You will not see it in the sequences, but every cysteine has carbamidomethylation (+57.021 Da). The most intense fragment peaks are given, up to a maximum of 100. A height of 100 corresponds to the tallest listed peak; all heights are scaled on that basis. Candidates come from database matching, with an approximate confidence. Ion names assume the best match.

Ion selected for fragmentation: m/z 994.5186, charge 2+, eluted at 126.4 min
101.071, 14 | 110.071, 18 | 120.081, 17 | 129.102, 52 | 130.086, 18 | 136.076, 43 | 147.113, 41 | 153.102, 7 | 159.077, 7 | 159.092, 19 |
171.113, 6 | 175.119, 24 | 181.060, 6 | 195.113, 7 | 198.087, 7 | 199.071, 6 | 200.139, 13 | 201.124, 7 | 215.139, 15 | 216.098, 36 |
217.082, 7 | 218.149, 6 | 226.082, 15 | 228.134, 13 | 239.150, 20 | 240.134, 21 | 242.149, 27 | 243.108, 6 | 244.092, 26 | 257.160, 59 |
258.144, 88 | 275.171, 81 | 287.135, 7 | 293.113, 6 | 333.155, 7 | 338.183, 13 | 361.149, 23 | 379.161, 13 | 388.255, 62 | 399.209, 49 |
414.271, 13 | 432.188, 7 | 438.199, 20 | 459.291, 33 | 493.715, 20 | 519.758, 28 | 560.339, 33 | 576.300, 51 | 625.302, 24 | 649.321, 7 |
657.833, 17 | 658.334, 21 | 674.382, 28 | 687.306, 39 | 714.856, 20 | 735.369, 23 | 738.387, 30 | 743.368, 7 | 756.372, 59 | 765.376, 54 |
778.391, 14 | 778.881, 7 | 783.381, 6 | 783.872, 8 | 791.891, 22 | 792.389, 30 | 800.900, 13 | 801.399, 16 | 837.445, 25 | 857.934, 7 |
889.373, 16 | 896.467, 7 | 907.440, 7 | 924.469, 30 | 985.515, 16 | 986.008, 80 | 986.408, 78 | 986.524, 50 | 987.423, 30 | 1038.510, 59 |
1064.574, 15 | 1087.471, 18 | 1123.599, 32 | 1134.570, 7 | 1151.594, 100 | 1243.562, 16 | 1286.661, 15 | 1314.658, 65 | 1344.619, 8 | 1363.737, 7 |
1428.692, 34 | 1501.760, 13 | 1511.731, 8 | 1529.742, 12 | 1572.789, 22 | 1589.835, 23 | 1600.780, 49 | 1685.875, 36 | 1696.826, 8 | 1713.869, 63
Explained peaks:
147.113: y1
275.171: y2
388.255: y3
459.291: y4
560.339: y5
674.382: y6
837.445: y7
1064.574: y9
1363.737: y11
1589.835: y13
243.108: b2
399.209: b3
625.302: b5
738.387: b6
924.469: b7
1038.510: b8
519.758: b8(2+)
1151.594: b9
576.300: b9(2+)
1314.658: b10
657.833: b10(2+)
1428.692: b11
714.856: b11(2+)
1529.742: b12
765.376: b12(2+)
1600.780: b13
800.900: b13(2+)
1713.869: b14
129.102: y1-H2O
130.086: y1-NH3
257.160: y2-H2O
258.144: y2-NH3
1572.789: y13-NH3
226.082: b2-NH3
907.440: b7-NH3
1134.570: b9-NH3
649.321: b10-NH3(2+)
1511.731: b12-H2O
756.372: b12-H2O(2+)
791.891: b13-H2O(2+)
792.389: b13-NH3(2+)
896.467: a7
1123.599: a9
1286.661: a10
1501.760: a12
1685.875: a14
985.515: parent-H2O(2+)
986.008: parent-NH3(2+)
198.087: internal NT-H2O
200.139: internal NI-CO
216.098: internal NT
228.134: internal NI
242.149: internal IQ
287.135: internal NTA
361.149: internal YNT-H2O
379.161: internal YNT
101.071: imm(Q)
136.076: imm(Y)
159.092: imm(W)
658.334: b10(2+)+i
801.399: b13(2+)+i
Top candidate: NQRPELWNIYNTAIQK (99%)
Chemical formula: C89H138N26O26 | Monoisotopic mass: 1987.0276 Da | Backbone bonds with an ion: 13 of 15 | Stretches of unproven order: N1-Q2, P4-E5
Another precursor seems to contribute: NELGIEHTTTM(+15.99)PPENPSLPKEDWGSLTPSDYGEYR, 4+, precursor 994.96. Ions: y1 175.119, b2 244.092, y2 338.183, y5 687.306, y7 889.373, y9 1087.471, b11 1243.562

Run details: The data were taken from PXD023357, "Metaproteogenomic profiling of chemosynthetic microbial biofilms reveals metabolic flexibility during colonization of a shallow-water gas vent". The sample: organism: microbial mat metagenome (Epsilon- and Gammaproteobacteria); material: filamentous microbial biofilm; setting: shallow-water marine gas vent, about 3 m depth; extract: total protein, Laemmli buffer and urea, in-gel trypsin digest; method: label-free nanoLC-MS/MS, C18, Q Exactive HF, data-dependent acquisition. Enzyme used for proteolysis: trypsin.